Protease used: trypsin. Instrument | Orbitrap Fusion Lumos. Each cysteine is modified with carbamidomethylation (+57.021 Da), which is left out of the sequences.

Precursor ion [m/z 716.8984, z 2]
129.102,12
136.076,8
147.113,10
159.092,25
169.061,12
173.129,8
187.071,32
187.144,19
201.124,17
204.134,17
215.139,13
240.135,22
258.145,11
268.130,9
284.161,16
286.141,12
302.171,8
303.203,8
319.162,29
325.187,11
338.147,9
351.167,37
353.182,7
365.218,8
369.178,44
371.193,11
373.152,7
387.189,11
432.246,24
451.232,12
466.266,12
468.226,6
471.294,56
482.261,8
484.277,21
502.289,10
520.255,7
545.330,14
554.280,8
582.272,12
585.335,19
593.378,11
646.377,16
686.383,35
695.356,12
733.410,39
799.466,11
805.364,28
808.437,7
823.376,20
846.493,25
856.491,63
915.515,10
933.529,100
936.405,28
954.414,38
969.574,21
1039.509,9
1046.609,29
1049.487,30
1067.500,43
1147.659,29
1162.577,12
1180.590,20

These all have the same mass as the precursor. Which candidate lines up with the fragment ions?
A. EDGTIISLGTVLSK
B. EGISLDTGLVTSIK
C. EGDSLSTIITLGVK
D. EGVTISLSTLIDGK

D. Matching the b and y ions to the spectrum gives 1 for A, 5 for B, 3 for C and 14 for D.

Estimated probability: 0.99
Fragment ions: 129.102 is y1-H2O; 147.113 is y1; 169.061 is b2-H2O; 187.071 is b2; 204.134 is y2; 258.145 is a3; 268.130 is b3-H2O; 284.161 is int TIS-H2O; 286.141 is b3; 302.171 is int TIS; 319.162 is y3; 369.178 is b4-H2O; 387.189 is b4; 432.246 is y4; 482.261 is b5-H2O; 545.330 is y5; 646.377 is y6; 733.410 is y7; 846.493 is y8; 915.515 is y9-H2O; 933.529 is y9; 1046.609 is y10; 1147.659 is y11